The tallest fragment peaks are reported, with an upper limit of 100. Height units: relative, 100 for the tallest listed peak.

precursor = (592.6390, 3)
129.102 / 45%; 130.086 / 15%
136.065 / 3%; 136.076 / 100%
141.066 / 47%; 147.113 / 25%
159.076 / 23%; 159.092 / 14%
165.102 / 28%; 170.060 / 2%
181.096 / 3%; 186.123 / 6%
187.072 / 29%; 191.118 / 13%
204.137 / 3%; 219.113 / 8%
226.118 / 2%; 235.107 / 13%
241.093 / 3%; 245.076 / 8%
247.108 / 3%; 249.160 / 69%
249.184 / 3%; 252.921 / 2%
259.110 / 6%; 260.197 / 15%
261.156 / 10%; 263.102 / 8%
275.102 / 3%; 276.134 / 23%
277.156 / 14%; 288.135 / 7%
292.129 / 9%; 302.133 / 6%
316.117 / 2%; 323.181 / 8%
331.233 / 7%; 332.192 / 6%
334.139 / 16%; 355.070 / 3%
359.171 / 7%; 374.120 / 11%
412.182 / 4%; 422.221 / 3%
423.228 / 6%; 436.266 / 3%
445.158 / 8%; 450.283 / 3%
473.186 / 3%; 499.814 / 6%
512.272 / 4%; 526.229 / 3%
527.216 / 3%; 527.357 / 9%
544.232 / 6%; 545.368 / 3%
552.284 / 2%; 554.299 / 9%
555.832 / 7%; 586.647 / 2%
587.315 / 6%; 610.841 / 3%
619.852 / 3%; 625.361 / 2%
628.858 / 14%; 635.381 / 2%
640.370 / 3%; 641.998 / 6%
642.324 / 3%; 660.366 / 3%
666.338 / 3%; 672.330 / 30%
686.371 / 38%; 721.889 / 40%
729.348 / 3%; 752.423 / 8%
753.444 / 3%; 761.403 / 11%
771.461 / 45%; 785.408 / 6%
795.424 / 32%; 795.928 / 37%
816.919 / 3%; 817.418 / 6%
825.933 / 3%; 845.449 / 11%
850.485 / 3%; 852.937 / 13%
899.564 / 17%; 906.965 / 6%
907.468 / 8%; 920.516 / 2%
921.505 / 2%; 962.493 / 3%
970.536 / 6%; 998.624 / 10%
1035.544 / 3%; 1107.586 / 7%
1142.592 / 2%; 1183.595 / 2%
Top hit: ADFADEEVKPETLAIK (near certain)
PTMs: none; Formula: C79H126N18O28; Mass error: -2.1 ppm; Intensity explained: 42%; Bonds covered: 12 of 15; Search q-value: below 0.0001; Protein's organism: Nematostella vectensis; Order not fixed by the main ion series: P10-E11, T12-L13
Peaks accounted for: 771.461 is y7+, 129.102 is y1-H2O+, 721.889 is y13++, 686.371 is y12++, 795.928 is y14++ M+1, 795.424 is y14++, 187.072 is b2+, 147.113 is y1+, 159.076 is a2+, 899.564 is y8+, 334.139 is b3+, 130.086 is y1-NH3+, 260.197 is y2+, 628.858 is y11++, 852.937 is y15++, 374.120 is int. DEE, 998.624 is y9+, 527.357 is y5-H2O+, 445.158 is int. ADEE, 331.233 is y3+, 499.814 is y9++, 512.272 is int. PETLA, 753.444 is y7-H2O+, 619.852 is y11-H2O++, 450.283 is y8++, 545.368 is y5+, 473.186 is int. DEEV

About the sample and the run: Sample source (organism): Nematostella vectensis. Enzyme: trypsin. Fragment spectra were generated by HCD and measured on Q Exactive.